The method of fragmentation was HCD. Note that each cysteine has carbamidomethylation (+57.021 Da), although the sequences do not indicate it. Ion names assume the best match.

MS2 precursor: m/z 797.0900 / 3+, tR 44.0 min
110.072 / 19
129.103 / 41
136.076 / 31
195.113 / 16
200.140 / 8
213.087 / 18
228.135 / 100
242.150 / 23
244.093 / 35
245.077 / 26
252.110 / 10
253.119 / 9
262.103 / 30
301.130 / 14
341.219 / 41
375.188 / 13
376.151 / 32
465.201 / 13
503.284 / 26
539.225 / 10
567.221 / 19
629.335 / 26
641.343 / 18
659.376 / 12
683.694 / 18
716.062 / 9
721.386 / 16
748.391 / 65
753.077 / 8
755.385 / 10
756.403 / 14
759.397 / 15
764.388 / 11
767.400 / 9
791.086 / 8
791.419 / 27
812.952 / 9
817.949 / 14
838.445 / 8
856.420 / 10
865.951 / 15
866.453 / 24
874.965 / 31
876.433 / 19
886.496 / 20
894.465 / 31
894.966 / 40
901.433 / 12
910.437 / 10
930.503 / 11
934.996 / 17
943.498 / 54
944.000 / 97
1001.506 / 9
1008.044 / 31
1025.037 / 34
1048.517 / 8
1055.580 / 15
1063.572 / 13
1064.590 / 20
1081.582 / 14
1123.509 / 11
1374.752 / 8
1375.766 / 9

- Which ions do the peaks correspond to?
  - Imm-H, 110.072
- Imm-Y, 136.076
- a2+, 200.140
- b2+, 228.135
- LQ internal, 242.150
- y2-H2O+, 244.093
- y2-NH3+, 245.077
- HN internal, 252.110
- y2+, 262.103
- YH internal, 301.130
- b3+, 341.219
- y3+, 375.188
- y4+, 503.284
- b5+, 641.343
- y6+, 659.376
- y18+++, 683.694
- y19+++, 721.386
- b6+, 755.385
- y20+++, 759.397
- precursor-H2O+++, 791.086
- precursor-NH3+++, 791.419
- y15++, 817.949
- b15++, 865.951
- y16-NH3++, 866.453
- y16++, 874.965
- b16++, 894.465
- b16++ isotope, 894.966
- b8-NH3+, 910.437
- b17-H2O++, 934.996
- y17++, 943.498
- b17++, 944.000
- b18++, 1008.044
- y18++, 1025.037
- b19-H2O++, 1055.580
- b19++, 1064.590
- y19++, 1081.582
- y12+, 1375.766

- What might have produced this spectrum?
  1) INIYHNTASNTFRVVGVKLQD	highly likely